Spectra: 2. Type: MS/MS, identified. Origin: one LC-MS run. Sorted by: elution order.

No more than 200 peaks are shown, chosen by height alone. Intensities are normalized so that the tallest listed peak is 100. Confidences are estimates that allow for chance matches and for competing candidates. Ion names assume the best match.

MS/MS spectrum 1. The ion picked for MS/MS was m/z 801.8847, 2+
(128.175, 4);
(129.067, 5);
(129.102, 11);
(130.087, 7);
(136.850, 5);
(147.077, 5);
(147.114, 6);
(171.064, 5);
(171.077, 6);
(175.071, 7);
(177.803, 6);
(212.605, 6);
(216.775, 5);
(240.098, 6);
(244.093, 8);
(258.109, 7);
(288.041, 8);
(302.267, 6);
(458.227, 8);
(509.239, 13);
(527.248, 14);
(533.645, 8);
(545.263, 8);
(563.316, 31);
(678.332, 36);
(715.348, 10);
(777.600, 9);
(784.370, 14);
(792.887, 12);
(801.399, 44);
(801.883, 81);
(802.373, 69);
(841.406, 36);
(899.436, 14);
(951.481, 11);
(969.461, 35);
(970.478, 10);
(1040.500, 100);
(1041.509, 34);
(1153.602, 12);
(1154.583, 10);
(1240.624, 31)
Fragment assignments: 147.114 y1 +K, 563.316 y5, 678.332 y6 +D, 841.406 y7 +Y, 969.461 y8 +Q, 1040.500 y9 +A, 1153.602 y10 +L, 1240.624 y11 +S, 175.071 b2 +SS, 129.102 y1-H2O, 130.087 y1-NH3, 244.093 b3-H2O, 545.263 b6-H2O, 147.077 a2, 792.887 p-H2O++, 801.883 p++, 1041.509 y9 iso1
Best hit: SSSTSLAQYDSNSKK, very high
Modified residues: none
Molecular formula: C65H107N19O28
Intensity explained: 60%
Cleavages seen: 9 of 14
Order taken from the database: S3-T4, S11-K14

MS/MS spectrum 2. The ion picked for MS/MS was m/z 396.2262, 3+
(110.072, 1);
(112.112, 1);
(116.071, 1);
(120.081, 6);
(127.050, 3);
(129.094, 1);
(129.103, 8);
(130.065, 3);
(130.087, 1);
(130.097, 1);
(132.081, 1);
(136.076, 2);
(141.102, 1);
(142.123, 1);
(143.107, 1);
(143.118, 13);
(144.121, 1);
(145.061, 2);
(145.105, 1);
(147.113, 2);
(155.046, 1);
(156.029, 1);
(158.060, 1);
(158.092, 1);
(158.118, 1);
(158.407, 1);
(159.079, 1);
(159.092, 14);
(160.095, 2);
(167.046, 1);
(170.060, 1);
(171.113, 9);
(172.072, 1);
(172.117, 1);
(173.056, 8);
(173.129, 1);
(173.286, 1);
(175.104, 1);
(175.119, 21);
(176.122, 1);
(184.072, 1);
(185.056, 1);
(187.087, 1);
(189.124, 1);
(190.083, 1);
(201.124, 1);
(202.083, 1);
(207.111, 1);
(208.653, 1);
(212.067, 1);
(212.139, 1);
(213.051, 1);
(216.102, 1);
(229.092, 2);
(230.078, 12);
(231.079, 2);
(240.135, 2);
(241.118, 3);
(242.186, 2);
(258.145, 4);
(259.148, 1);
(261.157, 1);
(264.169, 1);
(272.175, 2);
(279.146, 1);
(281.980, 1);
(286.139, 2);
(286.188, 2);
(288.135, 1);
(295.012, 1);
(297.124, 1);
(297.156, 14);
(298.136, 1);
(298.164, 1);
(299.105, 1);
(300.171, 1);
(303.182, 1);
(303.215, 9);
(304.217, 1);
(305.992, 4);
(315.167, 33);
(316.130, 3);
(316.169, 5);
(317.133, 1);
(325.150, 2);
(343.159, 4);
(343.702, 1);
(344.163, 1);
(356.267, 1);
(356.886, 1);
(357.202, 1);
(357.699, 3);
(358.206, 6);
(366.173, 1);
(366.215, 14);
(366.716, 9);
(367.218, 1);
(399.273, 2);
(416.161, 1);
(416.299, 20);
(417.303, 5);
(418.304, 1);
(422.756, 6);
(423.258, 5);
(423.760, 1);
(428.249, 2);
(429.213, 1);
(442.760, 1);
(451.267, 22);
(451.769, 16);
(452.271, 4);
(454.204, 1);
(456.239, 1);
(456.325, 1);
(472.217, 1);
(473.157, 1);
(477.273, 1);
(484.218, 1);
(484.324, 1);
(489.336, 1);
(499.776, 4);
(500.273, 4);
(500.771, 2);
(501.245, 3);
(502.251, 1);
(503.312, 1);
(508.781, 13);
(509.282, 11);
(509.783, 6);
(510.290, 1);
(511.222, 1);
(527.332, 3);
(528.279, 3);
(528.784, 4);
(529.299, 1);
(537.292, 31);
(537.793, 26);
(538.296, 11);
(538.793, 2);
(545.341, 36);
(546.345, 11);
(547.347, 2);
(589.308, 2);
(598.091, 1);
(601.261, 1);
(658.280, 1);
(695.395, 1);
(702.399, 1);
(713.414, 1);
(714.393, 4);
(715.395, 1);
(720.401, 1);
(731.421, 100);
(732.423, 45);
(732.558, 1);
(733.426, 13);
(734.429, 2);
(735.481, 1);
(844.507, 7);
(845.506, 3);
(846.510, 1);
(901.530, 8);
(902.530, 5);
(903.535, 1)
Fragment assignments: 175.119 y1 +R, 303.215 y2 +K, 416.299 y3 +L, 208.653 y3++, 545.341 y4 +E, 731.421 y5 +W, 366.215 y5++, 844.507 y6 +I, 422.756 y6++, 901.530 y7 +G, 451.267 y7++, 508.781 y8++ +N(deam), 537.292 y9++ +G, 171.113 b2 +LG, 286.139 b3 +N(deam), 343.159 b4 +G, 158.092 y1-NH3, 286.188 y2-NH3, 399.273 y3-NH3, 527.332 y4-H2O, 264.169 y4-H2O++, 713.414 y5-H2O, 714.393 y5-NH3, 357.699 y5-NH3++, 499.776 y8-H2O++, 528.784 y9-NH3++, 325.150 b4-H2O, 143.118 a2, 258.145 a3, 315.167 a4, 145.061 internal-GN(deam)-CO, 173.056 internal-GN(deam), 230.078 internal-GN(deam)G, 242.186 internal-LK, 272.175 internal-IW-CO, 288.135 internal-WE-CO, 300.171 internal-IW, 316.130 internal-WE, 429.213 internal-IWE, 472.217 internal-N(deam)GIW, 159.092 immonium W, 144.121 a2 iso1, 160.095 immonium W iso1, 172.117 b2 iso1, 176.122 y1 iso1, 231.079 internal-GN(deam)G iso1, 259.148 a3 iso1, 304.217 y2 iso1, 316.169 a4 iso1, 317.133 internal-WE iso1, 344.163 b4 iso1, 366.716 y5++ iso1, 367.218 y5++ iso2, 417.303 y3 iso1, 418.304 y3 iso2, 423.258 y6++ iso1, 423.760 y6++ iso2, 451.769 y7++ iso1, 452.271 y7++ iso2, 500.273 y8-H2O++ iso1, 500.771 y8-H2O++ iso2, 509.282 y8++ iso1, 509.783 y8++ iso2, 537.793 y9++ iso1, 538.296 y9++ iso2, 538.793 y9++ iso3, 546.345 y4 iso1, 547.347 y4 iso2, 715.395 y5-NH3 iso1, 732.423 y5 iso1, 733.426 y5 iso2, 734.429 y5 iso3, 845.506 y6 iso1, 846.510 y6 iso2, 902.530 y7 iso1, 903.535 y7 iso2
Best hit: LGN(deam)GIWELKR, very high
Modified residues: deamidation on N3
Molecular formula: C54H87N15O15
Intensity explained: 86%
Cleavages seen: 9 of 9
Order taken from the database: none

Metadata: Organism(s): Homo sapiens. Fragmentation method: HCD.